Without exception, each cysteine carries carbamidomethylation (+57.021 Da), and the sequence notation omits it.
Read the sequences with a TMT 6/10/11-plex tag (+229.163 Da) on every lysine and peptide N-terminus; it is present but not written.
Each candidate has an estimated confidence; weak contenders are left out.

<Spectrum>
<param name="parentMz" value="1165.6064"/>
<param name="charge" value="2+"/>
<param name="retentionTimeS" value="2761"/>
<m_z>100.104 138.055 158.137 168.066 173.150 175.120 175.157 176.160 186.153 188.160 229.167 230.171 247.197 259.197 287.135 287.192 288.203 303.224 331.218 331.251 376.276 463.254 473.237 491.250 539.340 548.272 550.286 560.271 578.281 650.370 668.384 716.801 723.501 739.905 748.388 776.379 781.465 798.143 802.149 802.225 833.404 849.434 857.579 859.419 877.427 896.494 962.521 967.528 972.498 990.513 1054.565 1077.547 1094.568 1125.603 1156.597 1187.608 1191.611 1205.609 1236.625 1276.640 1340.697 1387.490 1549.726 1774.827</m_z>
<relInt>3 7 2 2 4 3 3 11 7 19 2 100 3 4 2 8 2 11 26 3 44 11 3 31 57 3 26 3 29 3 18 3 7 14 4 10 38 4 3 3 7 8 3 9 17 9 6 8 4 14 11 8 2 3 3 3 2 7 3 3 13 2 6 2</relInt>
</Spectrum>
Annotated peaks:
376.276 → y1 +K
539.340 → y2 +Y
668.384 → y3 +E
781.465 → y4 +L
896.494 → y5 +D
967.528 → y6 +A
1054.565 → y7 +S
1125.603 → y8 +A
1340.697 → y10 +SQ
331.218 → b1 +T
491.250 → b2 +C
578.281 → b3 +S
776.379 → b5 +PT
877.427 → b6 +T
990.513 → b7 +L
1077.547 → b8 +S
1205.609 → b9 +Q
1276.640 → b10 +A
1549.726 → b13 +SAD
650.370 → y3-H2O
1236.625 → y9-NH3
473.237 → b2-H2O
560.271 → b3-H2O
859.419 → b6-H2O
972.498 → b7-H2O
1187.608 → b9-H2O
1774.827 → b15-NH3
303.224 → a1
463.254 → a2
550.286 → a3
748.388 → a5
849.434 → a6
962.521 → a7
1156.597 → p-H2O²⁺
287.135 → internal SQA
230.171 → intact tag
Match: TCSPTTLSQASADLEYK, probability 99%
Molecular formula: C94[13C]8H166N22[15N]2O35S; Calculated mass: 2329.1877 Da; Cleavages seen: 15 of 16; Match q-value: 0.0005; Protein's organism: Mus musculus; Observed mass: 2329.198 Da; Order taken from the database: P4-T5

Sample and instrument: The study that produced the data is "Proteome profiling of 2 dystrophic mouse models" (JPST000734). Organism of origin: Mus musculus. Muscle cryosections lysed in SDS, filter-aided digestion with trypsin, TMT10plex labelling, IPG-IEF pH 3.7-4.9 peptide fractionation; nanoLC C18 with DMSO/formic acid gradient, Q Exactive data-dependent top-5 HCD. Sample conditions: strain: C57BL/6 background; material: tibialis anterior muscle; health: mixed: healthy and Duchenne muscular dystrophy models; multiplexed genotypes: wild type, mdx, mdx52 (3 mice each); fraction: IEF fraction 49. Peptides were produced with trypsin as the protease. Precursors were fragmented using HCD; instrument: Q Exactive.